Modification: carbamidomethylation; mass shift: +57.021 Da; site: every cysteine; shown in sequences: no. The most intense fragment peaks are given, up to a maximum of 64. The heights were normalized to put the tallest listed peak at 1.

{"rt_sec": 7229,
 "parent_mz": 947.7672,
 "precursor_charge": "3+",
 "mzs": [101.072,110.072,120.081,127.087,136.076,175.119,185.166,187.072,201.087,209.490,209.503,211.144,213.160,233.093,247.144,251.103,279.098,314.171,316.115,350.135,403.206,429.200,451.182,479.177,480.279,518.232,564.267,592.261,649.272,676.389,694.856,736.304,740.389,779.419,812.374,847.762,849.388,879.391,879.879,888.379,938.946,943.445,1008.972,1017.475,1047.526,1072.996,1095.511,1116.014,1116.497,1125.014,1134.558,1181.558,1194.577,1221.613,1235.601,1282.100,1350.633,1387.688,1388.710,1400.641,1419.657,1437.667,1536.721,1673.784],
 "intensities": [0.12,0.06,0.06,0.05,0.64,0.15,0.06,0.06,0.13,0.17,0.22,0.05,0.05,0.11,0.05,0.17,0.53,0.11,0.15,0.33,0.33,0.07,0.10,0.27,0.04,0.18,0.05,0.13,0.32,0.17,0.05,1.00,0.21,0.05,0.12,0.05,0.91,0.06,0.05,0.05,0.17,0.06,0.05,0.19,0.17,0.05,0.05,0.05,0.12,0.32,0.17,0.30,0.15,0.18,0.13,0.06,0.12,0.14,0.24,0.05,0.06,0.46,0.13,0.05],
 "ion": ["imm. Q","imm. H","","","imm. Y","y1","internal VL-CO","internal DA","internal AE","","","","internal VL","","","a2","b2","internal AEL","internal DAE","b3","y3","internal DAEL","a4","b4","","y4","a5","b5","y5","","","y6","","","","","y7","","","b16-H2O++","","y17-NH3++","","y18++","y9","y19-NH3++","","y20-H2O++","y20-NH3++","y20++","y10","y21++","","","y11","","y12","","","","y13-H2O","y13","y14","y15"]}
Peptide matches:
  YDAELSQMQTHVSDTSVVLSMDNNR isolated at M+1 (90%)
Formula: C116H186N34O45S2
Calculated mass: 2839.2753 Da
Explained intensity: 76%
Bonds covered: 18 of 24
Organism: Homo sapiens
Neutral mass: 2840.280 Da (M+1 peak)
Stretches of unproven order: Y1-D2, S6-Q7, M8-T10

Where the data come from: Source organism: Homo sapiens. Fragmentation method: HCD.